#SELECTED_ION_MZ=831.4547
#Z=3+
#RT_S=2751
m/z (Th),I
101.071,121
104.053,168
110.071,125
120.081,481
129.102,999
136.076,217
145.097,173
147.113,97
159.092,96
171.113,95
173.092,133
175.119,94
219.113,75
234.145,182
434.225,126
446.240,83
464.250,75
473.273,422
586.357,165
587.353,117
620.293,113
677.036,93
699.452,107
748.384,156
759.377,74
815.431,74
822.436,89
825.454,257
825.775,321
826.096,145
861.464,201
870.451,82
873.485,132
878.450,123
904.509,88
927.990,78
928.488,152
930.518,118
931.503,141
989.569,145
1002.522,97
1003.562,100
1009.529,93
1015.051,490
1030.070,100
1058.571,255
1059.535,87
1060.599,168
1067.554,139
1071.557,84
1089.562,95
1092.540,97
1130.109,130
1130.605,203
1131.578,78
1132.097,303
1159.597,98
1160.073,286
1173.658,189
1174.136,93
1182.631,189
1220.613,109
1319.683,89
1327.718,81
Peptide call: KTFSPQEIASMVLAKLKADAESK (99%)
Mods: none | Monoisotopic mass: 2491.3356 Da | Matched intensity: 61% | Cleavages seen: 17 of 22 | Protein: Chaperone protein DnaK (dnaK, B2UKV6) | Organism: Akkermansia muciniphila
Ions assigned: 129.102 y1-H2O | 1015.051 y19++ | 120.081 Imm-F | 825.775 prec-NH3+++ | 1132.097 y21++ | 825.454 prec-H2O+++ | 1058.571 y20++ | 1130.605 b21++ M+1 | 861.464 y8 | 1182.631 y22++ | 234.145 y2 | 1060.599 y10 | 104.053 Imm-M | 748.384 y7 | 989.569 y9 | 931.503 b8 | 173.092 y3-H2O++ | 1130.109 b21++ | 434.225 y4 | 101.071 Imm-Q | 587.353 y11++ | 620.293 y6 | 1220.613 b11 | 1030.070 b19++ | 147.113 y1 | 1002.522 b9 | 1089.562 b10 | 1174.136 y22-NH3++ | 1319.683 b12 | 1071.557 b10-H2O | 446.240 b4-H2O | 464.250 b4

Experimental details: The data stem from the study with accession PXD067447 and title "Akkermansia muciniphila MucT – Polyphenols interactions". The material is from Akkermansia muciniphila ATCC BAA-835. Sample conditions: strain: MucT (ATCC BAA-835); material: cells; medium: basal medium; treatment: vehicle control; time: 21 h. Enzyme used for proteolysis: trypsin. The spectra come from Orbitrap Exploris 480, and fragmentation was by HCD.